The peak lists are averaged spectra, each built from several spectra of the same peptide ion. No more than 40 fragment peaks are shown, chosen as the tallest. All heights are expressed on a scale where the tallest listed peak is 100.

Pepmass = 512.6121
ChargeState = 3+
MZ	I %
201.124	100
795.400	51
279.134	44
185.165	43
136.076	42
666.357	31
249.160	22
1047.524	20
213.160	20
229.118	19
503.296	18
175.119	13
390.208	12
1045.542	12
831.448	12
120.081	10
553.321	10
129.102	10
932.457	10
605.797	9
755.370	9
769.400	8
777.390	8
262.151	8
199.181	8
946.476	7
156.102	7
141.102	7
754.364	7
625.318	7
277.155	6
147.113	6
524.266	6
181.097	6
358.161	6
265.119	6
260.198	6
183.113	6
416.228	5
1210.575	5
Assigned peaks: 279.134: y2, 831.448: y7, 416.228: y7++, 946.476: y8, 1047.524: y9, 524.266: y9++, 605.797: y10++, 213.160: b2, 185.165: a2, 136.076: immonium Y
ID: VLLYTDGRPNKPY
Chance of being right: 99%
Also possible: none found
Elemental formula: C71H110N18O20; Calculated mass: 1534.8144 Da

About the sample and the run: This one is from Escherichia coli. Fragmentation was carried out by HCD.